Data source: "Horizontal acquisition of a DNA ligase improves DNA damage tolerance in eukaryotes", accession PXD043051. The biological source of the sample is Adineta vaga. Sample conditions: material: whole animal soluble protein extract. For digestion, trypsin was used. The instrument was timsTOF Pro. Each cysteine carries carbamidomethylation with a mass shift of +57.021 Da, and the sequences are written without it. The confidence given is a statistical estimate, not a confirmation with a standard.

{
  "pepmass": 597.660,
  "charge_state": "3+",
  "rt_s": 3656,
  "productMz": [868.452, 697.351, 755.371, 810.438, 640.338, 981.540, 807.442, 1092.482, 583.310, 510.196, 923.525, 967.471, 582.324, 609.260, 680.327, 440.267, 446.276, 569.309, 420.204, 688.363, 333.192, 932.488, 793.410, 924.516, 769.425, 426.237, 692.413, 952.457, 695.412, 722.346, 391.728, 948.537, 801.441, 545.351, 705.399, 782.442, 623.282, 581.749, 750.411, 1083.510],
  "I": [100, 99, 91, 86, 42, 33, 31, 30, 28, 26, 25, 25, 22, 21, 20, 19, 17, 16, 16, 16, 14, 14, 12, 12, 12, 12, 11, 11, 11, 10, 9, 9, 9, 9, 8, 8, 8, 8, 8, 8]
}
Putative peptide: DLKPENILLDAEGHVK
Probability: 0.99
Calculated mass: 1789.9574 Da
Backbone bonds with an ion: 8 of 15
Precursor neutral mass: 1789.958 Da
Residues the ladder does not order: D1-E5, G13-K16
Fragment annotation: 440.267 (y4), 569.309 (y5), 583.310 (b5), 640.338 (y6), 680.327 (b6-NH3), 697.351 (b6), 755.371 (y7), 782.442 (a7), 793.410 (b7-NH3), 810.438 (b7), 868.452 (y8), 923.525 (b8), 981.540 (y9)